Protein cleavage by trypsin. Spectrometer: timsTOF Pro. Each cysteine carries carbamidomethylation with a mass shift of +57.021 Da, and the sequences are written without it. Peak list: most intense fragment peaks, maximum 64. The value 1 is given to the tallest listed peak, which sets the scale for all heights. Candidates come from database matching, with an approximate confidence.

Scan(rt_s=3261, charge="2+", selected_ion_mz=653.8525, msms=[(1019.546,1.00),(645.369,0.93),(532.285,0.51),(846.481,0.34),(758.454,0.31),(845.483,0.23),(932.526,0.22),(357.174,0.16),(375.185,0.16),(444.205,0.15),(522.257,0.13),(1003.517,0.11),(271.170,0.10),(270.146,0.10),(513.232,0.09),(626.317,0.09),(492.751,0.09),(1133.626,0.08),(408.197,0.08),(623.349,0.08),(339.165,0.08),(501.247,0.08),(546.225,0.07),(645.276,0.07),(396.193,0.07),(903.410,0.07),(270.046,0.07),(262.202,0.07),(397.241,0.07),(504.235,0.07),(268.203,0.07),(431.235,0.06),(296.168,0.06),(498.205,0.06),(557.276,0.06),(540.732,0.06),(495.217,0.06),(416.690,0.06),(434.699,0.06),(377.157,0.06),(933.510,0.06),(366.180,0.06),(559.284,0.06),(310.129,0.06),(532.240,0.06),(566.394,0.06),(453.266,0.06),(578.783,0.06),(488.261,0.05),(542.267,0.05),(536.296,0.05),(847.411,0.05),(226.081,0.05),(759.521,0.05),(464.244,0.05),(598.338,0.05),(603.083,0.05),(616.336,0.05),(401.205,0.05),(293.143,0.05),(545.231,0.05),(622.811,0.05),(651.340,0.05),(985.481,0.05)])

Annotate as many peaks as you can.
y9 = 1019.55, y5 = 645.37, y4 = 532.29, y6 = 758.45, y7 = 845.48, y8 = 932.53, b4-H2O = 357.17, b4 = 375.19, b5-H2O = 444.21, b3-H2O = 270.15, y3 = 431.24

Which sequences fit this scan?
SSISSSILTQQR, very high

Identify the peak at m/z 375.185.
What appears at m/z 375.185 is b4, namely the first 4 residues (SSIS), charge 1+.

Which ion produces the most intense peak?
The signal at m/z 1019.546 corresponds to y9, namely the last 9 residues (SSSILTQQR), charge 1+.